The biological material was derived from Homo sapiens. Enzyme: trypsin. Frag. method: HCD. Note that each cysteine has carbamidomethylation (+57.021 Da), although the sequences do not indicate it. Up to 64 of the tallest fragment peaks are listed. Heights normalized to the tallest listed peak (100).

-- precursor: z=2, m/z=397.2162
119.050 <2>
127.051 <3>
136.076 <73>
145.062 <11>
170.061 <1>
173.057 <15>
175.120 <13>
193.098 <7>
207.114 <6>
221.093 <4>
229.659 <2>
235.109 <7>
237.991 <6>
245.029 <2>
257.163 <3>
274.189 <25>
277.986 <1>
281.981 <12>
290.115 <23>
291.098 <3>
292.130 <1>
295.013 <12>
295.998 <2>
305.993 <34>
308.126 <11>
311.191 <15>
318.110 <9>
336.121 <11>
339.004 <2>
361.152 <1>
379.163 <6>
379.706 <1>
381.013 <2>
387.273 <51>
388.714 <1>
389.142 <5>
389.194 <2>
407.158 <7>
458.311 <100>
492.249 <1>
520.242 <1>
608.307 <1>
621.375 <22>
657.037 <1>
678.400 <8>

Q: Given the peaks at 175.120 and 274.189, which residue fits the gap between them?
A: The gap amounts to 99.069; the matching residue is valine (V) at residue mass 99.068.

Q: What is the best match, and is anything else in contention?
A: N(deam)GYAIVR
Chance of being right: 99%
Lower-ranked matches: n/a

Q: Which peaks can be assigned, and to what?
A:
| m/z | ion |
|---|---|
| 136.076 | imm. Y |
| 145.062 | a2 |
| 173.057 | b2 |
| 175.120 | y1 |
| 193.098 | internal-GY-CO |
| 207.114 | internal-YA-CO |
| 221.093 | internal-GY |
| 229.659 | y4 2+ |
| 235.109 | internal-YA |
| 257.163 | y2-NH3 |
| 274.189 | y2 |
| 292.130 | internal-GYA |
| 308.126 | a3 |
| 311.191 | y5 2+ |
| 318.110 | b3-H2O |
| 336.121 | b3 |
| 379.163 | a4 |
| 387.273 | y3 |
| 407.158 | b4 |
| 458.311 | y4 |
| 492.249 | a5 |
| 520.242 | b5 |
| 621.375 | y5 |
| 678.400 | y6 |

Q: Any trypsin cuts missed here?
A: Count: 0.

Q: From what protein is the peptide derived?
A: EF-hand domain-containing protein 1 (EFHC1, Q5JVL4), residues 35 to 41.

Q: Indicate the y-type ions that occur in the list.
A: y1, y2, y3, y4, y5 and y6.